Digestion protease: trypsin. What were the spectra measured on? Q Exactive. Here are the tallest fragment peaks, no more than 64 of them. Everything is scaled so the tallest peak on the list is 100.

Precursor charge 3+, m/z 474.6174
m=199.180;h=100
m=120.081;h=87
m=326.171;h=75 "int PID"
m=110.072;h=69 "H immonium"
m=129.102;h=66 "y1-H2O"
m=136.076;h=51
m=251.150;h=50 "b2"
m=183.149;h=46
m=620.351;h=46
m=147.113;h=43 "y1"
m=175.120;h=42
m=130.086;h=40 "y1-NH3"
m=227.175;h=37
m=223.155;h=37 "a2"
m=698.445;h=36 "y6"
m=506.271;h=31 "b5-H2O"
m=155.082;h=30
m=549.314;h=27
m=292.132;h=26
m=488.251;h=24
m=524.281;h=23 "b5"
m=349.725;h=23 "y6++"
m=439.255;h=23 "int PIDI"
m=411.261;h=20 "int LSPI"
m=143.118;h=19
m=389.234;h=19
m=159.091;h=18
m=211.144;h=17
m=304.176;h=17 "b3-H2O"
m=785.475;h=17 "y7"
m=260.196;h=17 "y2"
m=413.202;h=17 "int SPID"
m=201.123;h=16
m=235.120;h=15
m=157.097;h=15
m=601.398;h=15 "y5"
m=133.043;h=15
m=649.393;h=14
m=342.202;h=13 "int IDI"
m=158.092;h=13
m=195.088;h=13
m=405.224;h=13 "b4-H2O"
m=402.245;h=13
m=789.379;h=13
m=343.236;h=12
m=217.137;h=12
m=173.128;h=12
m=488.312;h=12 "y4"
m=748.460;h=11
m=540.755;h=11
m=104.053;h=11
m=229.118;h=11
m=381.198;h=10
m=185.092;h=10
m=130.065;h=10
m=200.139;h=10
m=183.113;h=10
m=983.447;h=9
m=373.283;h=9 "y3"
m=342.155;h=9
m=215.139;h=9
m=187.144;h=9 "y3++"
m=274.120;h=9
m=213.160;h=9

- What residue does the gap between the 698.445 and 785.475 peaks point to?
  The difference is 87.030, which corresponds to serine (S), residue mass 87.032.

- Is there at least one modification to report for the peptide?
  No.

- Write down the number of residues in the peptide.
  13 residues in total.

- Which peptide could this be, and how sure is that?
  1. HIATTLSPIDILK	99%